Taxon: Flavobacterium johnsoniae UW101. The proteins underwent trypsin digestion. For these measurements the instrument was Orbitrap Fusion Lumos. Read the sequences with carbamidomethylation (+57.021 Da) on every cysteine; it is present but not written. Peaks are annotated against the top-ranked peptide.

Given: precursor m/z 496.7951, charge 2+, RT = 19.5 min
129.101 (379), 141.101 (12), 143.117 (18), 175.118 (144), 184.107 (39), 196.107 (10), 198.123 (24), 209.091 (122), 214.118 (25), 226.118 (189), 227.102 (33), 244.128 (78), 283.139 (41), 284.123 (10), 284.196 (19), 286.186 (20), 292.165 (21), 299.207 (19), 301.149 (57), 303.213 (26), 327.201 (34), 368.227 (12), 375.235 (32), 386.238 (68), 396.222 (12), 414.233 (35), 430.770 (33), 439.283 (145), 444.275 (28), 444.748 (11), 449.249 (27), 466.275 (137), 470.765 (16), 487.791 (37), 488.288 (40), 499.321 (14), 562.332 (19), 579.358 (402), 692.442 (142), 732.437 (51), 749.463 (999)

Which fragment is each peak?
175.118 y1, 303.213 y2, 466.275 y3, 579.358 y4, 692.442 y5, 749.463 y6, 375.235 y6++, 439.283 y7++, 244.128 b2, 301.149 b3, 414.233 b4, 286.186 y2-NH3, 449.249 y3-NH3, 562.332 y4-NH3, 732.437 y6-NH3, 430.770 y7-NH3++, 226.118 b2-H2O, 227.102 b2-NH3, 283.139 b3-H2O, 284.123 b3-NH3, 396.222 b4-H2O, 386.238 a4, 487.791 precursor-H2O++, 284.196 GII internal, 292.165 YK internal, 299.207 KGI internal, 488.288 precursor-H2O++ M+1

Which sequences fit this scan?
DKGIIYKR
Probability: 99%

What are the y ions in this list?
y1, y2, y3, y4, y5, y6 and y7.

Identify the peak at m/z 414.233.
m/z 414.233 is identified as b4, representing the first 4 residues (DKGI), charge 1+.